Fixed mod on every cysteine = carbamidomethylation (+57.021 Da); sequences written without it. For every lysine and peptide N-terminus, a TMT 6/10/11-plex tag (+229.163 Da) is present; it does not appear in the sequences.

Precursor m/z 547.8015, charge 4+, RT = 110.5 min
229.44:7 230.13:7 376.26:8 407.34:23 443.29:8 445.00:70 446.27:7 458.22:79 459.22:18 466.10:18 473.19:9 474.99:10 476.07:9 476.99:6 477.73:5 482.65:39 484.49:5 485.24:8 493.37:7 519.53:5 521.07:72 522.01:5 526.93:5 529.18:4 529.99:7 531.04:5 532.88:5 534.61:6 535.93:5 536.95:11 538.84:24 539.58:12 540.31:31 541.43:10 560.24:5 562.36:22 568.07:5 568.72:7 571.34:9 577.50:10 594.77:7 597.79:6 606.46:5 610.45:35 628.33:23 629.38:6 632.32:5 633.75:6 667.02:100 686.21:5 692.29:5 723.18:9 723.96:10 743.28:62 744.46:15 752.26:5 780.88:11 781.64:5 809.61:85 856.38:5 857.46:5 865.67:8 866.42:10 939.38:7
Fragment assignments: 458.22 = y3 +PWR; 571.34 = y4 +L; 628.33 = y5 +G; 743.28 = y6 +D; 856.38 = y7 +L; 485.24 = y8²⁺ +L; 407.34 = b8³⁺; 667.02 = b9²⁺ +L; 445.00 = b9³⁺; 521.07 = b11³⁺ +LD; 809.61 = b12²⁺ +G; 866.42 = b13²⁺ +L; 540.31 = b12³⁺ or y9-H2O²⁺; 610.45 = b8²⁺ or b3; 780.88 = b11²⁺ or y13-H2O²⁺; 459.22 = y3 isotope; 629.38 = y5 isotope; 744.46 = y6 isotope
Best candidate: DHQDRPLQLLDGLPWR
Assignment confidence: very high
Other candidates: none found
Formula: C95[13C]4H155N28[15N]O27 | Precursor mass error: +0.8 ppm | Share of listed intensity explained: 63% | Bond coverage: 6 of 15 | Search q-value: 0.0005 | Species: Paratrimastix pyriformis | Neutral mass: 2187.177 Da | Stretches of unproven order: D1-Q8, P14-R16

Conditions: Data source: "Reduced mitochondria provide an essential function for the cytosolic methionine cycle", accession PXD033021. Taxonomy: Paratrimastix pyriformis. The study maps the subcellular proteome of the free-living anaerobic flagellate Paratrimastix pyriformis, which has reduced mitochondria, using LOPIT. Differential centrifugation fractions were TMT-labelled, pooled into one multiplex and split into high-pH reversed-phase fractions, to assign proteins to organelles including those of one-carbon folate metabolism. Sample details: material: cells; tmt channels: differential centrifugation subcellular fractions (LOPIT). Proteins were proteolysed with trypsin. Setup: Orbitrap Fusion, CID. Fragment masses are of low resolution, good to about 0.5 m/z.